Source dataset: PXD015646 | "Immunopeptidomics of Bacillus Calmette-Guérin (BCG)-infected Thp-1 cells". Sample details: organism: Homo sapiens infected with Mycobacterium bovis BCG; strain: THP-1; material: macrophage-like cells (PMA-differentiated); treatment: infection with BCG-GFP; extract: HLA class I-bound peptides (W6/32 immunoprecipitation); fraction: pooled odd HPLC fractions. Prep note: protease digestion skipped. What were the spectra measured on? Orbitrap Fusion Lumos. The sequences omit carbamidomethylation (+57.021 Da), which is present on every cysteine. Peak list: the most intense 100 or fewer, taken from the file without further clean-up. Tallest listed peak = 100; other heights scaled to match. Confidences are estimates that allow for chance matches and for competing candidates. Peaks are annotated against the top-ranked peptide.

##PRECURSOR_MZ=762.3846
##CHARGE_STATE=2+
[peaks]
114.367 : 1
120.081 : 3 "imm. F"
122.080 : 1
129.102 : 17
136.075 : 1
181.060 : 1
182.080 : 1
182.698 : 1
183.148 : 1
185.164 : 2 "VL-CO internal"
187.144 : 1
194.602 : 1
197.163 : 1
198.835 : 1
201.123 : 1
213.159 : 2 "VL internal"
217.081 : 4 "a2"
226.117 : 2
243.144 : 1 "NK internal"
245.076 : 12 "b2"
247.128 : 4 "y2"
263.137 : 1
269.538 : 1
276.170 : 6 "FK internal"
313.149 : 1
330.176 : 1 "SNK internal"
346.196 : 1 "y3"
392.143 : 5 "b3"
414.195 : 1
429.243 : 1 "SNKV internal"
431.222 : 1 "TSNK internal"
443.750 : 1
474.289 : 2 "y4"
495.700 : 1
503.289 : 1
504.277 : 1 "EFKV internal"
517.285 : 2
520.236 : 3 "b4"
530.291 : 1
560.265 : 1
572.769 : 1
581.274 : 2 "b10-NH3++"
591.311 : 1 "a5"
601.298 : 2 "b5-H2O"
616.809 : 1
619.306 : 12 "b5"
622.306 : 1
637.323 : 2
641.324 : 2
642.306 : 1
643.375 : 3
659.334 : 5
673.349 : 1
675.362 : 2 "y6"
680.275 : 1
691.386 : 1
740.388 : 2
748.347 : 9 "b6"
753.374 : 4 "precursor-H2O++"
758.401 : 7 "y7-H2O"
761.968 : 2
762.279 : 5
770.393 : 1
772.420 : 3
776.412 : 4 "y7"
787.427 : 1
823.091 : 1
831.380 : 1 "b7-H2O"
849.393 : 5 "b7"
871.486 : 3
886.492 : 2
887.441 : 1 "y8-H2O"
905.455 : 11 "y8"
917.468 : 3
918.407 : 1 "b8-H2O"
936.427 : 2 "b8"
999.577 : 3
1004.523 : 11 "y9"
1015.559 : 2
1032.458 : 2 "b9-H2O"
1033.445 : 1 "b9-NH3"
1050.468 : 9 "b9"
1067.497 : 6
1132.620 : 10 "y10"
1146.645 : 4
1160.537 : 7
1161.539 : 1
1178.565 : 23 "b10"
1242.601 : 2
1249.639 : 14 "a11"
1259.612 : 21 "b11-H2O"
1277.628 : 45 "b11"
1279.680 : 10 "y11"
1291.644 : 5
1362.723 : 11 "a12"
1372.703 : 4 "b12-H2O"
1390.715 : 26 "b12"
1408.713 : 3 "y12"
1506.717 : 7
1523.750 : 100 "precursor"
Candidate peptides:
#1 DEFKVETSNKVLD - high
Modifications: none | Theoretical neutral mass: 1522.7515 Da | Error: +2.1 ppm | Bonds covered: 12 of 12 | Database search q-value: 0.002 | Observed mass: 1522.755 Da | Order not fixed by the main ion series: none